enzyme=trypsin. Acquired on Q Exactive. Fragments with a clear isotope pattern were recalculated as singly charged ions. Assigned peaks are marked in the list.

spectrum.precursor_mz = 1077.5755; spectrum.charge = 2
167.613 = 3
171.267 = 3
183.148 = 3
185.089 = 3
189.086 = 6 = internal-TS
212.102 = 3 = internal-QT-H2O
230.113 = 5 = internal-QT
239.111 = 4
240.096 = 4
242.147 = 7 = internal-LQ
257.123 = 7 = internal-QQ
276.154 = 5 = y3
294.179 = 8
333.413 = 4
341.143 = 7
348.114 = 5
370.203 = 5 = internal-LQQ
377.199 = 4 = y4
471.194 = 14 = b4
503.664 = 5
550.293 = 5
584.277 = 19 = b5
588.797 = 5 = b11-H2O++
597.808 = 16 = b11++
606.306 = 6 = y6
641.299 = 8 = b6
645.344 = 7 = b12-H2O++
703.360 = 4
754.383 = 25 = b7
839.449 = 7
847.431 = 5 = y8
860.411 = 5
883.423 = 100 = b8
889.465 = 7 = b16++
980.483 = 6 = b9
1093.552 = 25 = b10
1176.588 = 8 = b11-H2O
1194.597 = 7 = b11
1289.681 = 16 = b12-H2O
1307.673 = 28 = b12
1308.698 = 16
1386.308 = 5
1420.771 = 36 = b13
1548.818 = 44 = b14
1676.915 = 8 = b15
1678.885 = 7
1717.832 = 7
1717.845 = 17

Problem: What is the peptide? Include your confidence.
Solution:
* DFAHLGLEPITLLQQTTSGL (prob. 0.99)

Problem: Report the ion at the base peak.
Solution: At m/z 883.423 the ion is b8, which denotes the first 8 residues (DFAHLGLE), charge 1+.

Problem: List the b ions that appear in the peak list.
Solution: b4, b5, b6, b7, b8, b9, b10, b11, b12, b13, b14, b15 and b16.

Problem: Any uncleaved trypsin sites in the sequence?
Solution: None present.

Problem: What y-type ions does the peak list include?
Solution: y3, y4, y6 and y8.